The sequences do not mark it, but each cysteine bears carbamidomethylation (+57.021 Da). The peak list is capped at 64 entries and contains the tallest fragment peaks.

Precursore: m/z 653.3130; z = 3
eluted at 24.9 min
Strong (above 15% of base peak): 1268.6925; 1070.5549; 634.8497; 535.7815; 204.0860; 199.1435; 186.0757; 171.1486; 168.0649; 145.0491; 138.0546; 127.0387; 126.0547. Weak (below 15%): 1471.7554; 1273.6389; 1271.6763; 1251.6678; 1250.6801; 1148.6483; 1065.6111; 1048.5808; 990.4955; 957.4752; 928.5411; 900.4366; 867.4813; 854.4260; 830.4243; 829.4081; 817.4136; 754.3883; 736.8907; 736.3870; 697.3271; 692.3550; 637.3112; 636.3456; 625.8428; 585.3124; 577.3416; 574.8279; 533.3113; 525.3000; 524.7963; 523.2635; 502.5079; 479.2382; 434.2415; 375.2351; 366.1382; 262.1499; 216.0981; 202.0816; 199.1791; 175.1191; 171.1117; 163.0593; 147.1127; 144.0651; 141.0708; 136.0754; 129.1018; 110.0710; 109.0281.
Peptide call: VVLGAHN[Glycan:HexNAc2Hex3]LSR (90%)
PTMs: an N-glycan of composition HexNAc2Hex3 on N7
Chemical formula: C80H136N18O38
Calculated monoisotopic mass: 1956.9263 Da
Intensity explained: 61%
From protein: Neutrophil elastase (ELANE, P08246)
Residues: 82-91
Observed mass: 1956.917 Da
Order not fixed by the main ion series: G4-H6
Ions assigned: 110.0710 [imm. H]; 138.0546 [oxonium HexNAc fragment]; 144.0651 [oxonium HexNAc fragment]; 168.0649 [oxonium HexNAc-2H2O]; 171.1117 [LG internal]; 171.1486 [a2]; 175.1191 [y1]; 186.0757 [oxonium HexNAc-H2O]; 199.1435 [b2]; 204.0860 [oxonium HexNAc]; 262.1499 [y2]; 366.1382 [oxonium HexHexNAc]; 375.2351 [y3]; 434.2415 [y8²⁺]; 533.3113 [Y0²⁺]; 577.3416 [b6]; 634.8497 [Y1²⁺]; 736.3870 [y7-H2O]; 754.3883 [y7]; 817.4136 [Y3²⁺]; 867.4813 [y8]; 1065.6111 [Y0]; 1268.6925 [Y1]; 1471.7554 [Y2]

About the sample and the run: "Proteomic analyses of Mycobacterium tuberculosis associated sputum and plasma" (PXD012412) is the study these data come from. The study covers Mycobacterium tuberculosis and Homo sapiens. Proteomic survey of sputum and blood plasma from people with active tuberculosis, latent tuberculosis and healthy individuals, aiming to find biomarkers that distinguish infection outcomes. Sample conditions: extract: FASP tryptic digest. Enzymatic digestion was performed using trypsin. The spectra come from Q Exactive, and fragmentation was by HCD.